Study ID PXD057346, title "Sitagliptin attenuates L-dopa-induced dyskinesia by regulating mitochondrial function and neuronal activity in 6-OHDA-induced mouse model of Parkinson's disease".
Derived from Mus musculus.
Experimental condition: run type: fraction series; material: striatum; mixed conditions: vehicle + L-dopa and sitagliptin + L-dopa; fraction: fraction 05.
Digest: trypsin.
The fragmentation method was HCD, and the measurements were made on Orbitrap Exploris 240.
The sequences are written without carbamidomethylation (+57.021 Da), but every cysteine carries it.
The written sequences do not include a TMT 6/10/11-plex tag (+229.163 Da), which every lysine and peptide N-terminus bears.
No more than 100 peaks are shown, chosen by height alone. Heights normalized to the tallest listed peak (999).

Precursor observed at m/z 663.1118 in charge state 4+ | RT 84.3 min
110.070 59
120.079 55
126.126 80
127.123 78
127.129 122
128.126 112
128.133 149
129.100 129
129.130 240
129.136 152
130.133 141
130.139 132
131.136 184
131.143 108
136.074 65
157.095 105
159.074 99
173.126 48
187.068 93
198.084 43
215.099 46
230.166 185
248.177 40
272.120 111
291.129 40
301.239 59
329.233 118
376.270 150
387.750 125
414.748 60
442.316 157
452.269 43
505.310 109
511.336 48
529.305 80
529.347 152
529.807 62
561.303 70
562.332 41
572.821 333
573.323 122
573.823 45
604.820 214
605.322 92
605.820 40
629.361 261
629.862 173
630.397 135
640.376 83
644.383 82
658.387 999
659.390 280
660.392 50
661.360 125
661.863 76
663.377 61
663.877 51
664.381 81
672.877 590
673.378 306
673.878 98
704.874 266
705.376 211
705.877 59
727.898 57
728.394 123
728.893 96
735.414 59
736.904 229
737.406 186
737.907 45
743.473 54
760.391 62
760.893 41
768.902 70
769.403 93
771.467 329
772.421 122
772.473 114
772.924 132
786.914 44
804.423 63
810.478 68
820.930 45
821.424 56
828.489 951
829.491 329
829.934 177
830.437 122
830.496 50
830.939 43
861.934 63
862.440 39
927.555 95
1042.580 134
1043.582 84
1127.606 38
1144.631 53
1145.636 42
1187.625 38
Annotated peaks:
376.270: y1 +K
505.310: y2 +E
387.750: y4++ +IR
452.269: y5++ +E
561.303: y7++ +AM[+15.9949]
604.820: y8++ +S
661.360: y9++ +L
704.874: y10++ +S
768.902: y11++ +Q
804.423: y12++ +A
861.934: y13++ +D
329.233: b1 +V
442.316: b2 +L
529.347: b3 +S
658.387: b4 +E
771.467: b5 +L
828.489: b6 +G
927.555: b7 +V
1042.580: b8 +D
644.383: y3-NH3
529.305: y7-CH4SO++
1144.631: y8-CH4SO
572.821: y8-CH4SO++
629.361: y9-CH4SO++
672.877: y10-CH4SO++
736.904: y11-CH4SO++
760.391: y11-NH3++
772.421: y12-CH4SO++
829.934: y13-CH4SO++
511.336: b3-H2O
640.376: b4-H2O
810.478: b6-H2O
301.239: a1
743.473: a5
129.100: internal GV-CO
157.095: internal GV
159.074: internal SA
187.068: internal DA
215.099: internal VD
272.120: internal GVD
230.166: intact tag
126.126: reporter ion
127.123: reporter ion
127.129: reporter ion
128.126: reporter ion
128.133: reporter ion
129.130: reporter ion
129.136: reporter ion
130.133: reporter ion
130.139: reporter ion
131.136: reporter ion
131.143: reporter ion
529.807: y7-CH4SO++ M+1
573.323: y8-CH4SO++ M+1
573.823: y8-CH4SO++ M+2
605.322: y8++ M+1
605.820: y8++ M+2
629.862: y9-CH4SO++ M+1
659.390: b4 M+1
660.392: b4 M+2
661.863: y9++ M+1
673.378: y10-CH4SO++ M+1
673.878: y10-CH4SO++ M+2
705.376: y10++ M+1
705.877: y10++ M+2
737.406: y11-CH4SO++ M+1
737.907: y11-CH4SO++ M+2
760.893: y11-NH3++ M+1
769.403: y11++ M+1
772.473: b5 M+1
772.924: y12-CH4SO++ M+1
829.491: b6 M+1
830.437: y13-CH4SO++ M+1
830.496: b6 M+2
830.939: y13-CH4SO++ M+2
862.440: y13++ M+1
1043.582: b8 M+1
1145.636: y8-CH4SO M+1
Putative peptide: VLSELGVDAQSLSAM[+15.9949]EIREK
Conf.: 0.99
Theoretical neutral mass: 2648.4461 Da
Precursor error: -10.5 ppm
Bond coverage: 17 of 19
Protein match: Isoleucine--tRNA ligase, mitochondrial (Iars2, Q8BIJ6)
Neutral mass: 2648.418 Da
Order taken from the database: A14-M15, I17-R18